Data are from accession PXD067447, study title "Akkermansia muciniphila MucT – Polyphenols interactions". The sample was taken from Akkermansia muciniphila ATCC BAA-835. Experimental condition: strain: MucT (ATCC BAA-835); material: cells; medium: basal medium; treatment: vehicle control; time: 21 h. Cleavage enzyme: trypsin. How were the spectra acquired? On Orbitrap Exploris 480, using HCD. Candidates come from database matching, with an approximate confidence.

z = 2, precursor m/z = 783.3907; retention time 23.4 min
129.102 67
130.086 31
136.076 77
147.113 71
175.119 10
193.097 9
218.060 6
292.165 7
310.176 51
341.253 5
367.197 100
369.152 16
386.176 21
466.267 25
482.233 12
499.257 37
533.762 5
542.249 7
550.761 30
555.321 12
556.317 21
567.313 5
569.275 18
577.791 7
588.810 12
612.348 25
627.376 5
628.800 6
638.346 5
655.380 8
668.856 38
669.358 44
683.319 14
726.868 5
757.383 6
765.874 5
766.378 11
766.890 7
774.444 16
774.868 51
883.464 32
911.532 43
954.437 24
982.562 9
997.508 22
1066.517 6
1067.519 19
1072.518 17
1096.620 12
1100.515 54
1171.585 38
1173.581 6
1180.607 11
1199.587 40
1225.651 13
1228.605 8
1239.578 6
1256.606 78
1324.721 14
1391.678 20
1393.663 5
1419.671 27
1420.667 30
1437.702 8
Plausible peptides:
1. NDRIIGDVNCVGYK (confidence 99%)
Mods: none
Elemental formula: C66H108N20O22S
Monoisotopic mass: 1564.7668 Da
Intensity explained: 79%
Bond coverage: 10 of 13
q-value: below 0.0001
Protein: Prepilin-type N-terminal cleavage/methylation domain-containing protein (Amuc_1525, B2ULF9)
Position in protein: 150-163
Measured neutral mass: 1564.767 Da
Order taken from the database: N1-D2, G6-V8
Explained peaks: y1-H2O = 129.102 | y1-NH3 = 130.086 | immonium Y = 136.076 | y1 = 147.113 | NC internal = 218.060 | y2-H2O = 292.165 | y2 = 310.176 | y3 = 367.197 | b3-NH3 = 369.152 | b3 = 386.176 | y4 = 466.267 | b4-NH3 = 482.233 | b4 = 499.257 | b10-NH3(2+) = 542.249 | b10(2+) = 550.761 | y5 = 569.275 | b5 = 612.348 | b12(2+) = 628.800 | y12(2+) = 668.856 | y12(2+) 13C = 669.358 | y6 = 683.319 | b7-H2O = 766.378 | b8 = 883.464 | y9 = 954.437 | b9 = 997.508 | y10 = 1067.519 | a10 = 1072.518 | b10 = 1100.515 | a11 = 1171.585 | y11 = 1180.607 | b11 = 1199.587 | a12 = 1228.605 | b12-NH3 = 1239.578 | b12 = 1256.606 | a13 = 1391.678 | b13 = 1419.671 | b13 13C = 1420.667